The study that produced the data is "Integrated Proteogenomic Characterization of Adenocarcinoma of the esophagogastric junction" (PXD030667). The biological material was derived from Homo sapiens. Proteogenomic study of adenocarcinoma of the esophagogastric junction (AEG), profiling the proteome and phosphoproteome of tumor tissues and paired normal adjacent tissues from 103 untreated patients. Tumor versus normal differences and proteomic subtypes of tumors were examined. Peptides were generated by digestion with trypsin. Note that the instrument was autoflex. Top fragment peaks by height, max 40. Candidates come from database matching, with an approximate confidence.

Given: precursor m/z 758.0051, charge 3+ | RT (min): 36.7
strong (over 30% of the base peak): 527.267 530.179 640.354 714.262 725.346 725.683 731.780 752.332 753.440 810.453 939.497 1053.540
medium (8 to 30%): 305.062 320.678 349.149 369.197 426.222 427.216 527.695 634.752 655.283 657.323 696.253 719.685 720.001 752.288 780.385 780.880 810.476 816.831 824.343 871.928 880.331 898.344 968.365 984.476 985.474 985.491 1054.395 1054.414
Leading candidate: HS(ph)PQPSPSSSFNEGLLTGGHR (secure, 99%)
Modified residues: phosphorylation on S2 | Precursor mass error: -5.9 ppm | Intensity explained: 81% | Organism: Homo sapiens | Precursor neutral mass: 2270.993 Da | Order not fixed by the main ion series: H1-S2, P3-Q4, P5-S6, P7-S8, S9-F11, G19-R21
Fragment ions:
305.062	b2
320.678	y6(2+)
349.149	int(SFN)
369.197	y3
426.222	y4
527.267	y5
527.695	b10-18(2+)
530.179	b4
640.354	y6
696.253	b6-18
714.262	b6
725.346	precursor-98(3+)
725.683	precursor-98(3+)+i
731.780	b13(2+)
752.332	precursor-17(3+)
753.440	y7
810.453	y8
816.831	b15(2+)
871.928	y17(2+)
880.331	b8-18
898.344	b8
939.497	y9
968.365	b9-17
984.476	y19(2+)
1053.540	y10
1054.395	b10-18